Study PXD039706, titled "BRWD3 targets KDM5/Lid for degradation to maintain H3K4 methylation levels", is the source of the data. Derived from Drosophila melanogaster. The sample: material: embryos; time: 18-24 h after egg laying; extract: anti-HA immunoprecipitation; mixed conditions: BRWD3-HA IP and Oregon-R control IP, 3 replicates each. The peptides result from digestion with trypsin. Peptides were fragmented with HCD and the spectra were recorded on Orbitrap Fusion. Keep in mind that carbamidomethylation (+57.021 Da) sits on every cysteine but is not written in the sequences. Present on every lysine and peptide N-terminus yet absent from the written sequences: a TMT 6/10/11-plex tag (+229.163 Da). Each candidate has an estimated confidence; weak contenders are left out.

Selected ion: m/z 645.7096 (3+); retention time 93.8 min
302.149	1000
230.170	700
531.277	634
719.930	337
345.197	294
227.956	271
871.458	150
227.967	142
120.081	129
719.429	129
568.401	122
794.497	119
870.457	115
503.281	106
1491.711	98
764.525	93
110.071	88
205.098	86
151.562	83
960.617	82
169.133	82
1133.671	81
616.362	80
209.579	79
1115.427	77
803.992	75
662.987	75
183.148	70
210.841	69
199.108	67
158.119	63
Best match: DWLPEPLKPVPW
Assignment confidence: 0.99
Formula: C90[13C]8H145N17[15N]2O21 | Calculated monoisotopic mass: 1934.1072 Da | Matched intensity: 62% | Protein: Glutactin (Glt, P33438) | Measured neutral mass: 1934.107 Da | Order not shown by the fragments: L3-E5, P6-K8, P9-V10
Ion assignments: 205.098 (y1) | 230.170 (tag ion) | 302.149 (y2) | 345.197 (b1) | 503.281 (a2) | 531.277 (b2) | 568.401 (int(PLK)) | 616.362 (a3) | 719.429 (b8++) | 764.525 (int(PLKPV)) | 794.497 (int(PEPLK)) | 870.457 (b5)